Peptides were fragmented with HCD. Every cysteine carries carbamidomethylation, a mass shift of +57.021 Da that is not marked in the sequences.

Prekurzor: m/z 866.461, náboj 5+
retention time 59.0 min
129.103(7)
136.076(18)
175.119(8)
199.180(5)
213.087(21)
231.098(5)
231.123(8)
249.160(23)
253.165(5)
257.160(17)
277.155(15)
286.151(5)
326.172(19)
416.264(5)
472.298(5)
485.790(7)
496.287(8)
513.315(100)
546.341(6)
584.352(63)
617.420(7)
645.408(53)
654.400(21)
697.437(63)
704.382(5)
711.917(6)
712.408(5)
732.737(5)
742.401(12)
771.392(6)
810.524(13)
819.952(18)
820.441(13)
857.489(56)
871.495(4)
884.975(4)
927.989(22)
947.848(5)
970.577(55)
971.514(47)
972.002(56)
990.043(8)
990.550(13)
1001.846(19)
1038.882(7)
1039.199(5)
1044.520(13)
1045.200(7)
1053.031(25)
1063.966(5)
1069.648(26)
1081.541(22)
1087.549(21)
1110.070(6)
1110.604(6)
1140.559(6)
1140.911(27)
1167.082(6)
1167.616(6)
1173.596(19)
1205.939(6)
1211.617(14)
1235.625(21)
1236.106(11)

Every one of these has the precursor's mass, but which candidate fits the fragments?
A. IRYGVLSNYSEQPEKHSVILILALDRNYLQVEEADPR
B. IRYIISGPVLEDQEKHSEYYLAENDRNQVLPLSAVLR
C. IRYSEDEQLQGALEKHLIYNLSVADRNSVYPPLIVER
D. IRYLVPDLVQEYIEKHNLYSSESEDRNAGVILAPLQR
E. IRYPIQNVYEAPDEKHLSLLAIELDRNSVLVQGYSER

D
Ion matches (b and y): 2 for A, 2 for B, 1 for C, 23 for D and 2 for E.

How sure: confident, 99%
Ions assigned: 136.076 is immonium Y | 175.119 is y1 | 213.087 is internal PD | 249.160 is internal YL-CO | 253.165 is b2-NH3 | 257.160 is y4(2+) | 277.155 is internal YL | 286.151 is y2-NH3 | 326.172 is internal PDL | 416.264 is y3 | 485.790 is b8(2+) | 496.287 is y4-NH3 | 513.315 is y4 | 546.341 is b4 | 584.352 is y5 | 645.408 is b5 | 654.400 is y12(2+) | 697.437 is y6 | 704.382 is b17(3+) | 711.917 is y13(2+) | 810.524 is y7 | 819.952 is y15(2+) | 857.489 is b7 | 927.989 is y17(2+) | 970.577 is b8 | 971.514 is y18(2+) | 990.043 is b16-H2O(2+) | 990.550 is b16-NH3(2+) | 1044.520 is y27(3+) | 1053.031 is y19(2+) | 1069.648 is b9 | 1140.559 is b29(3+) | 1173.596 is b30(3+)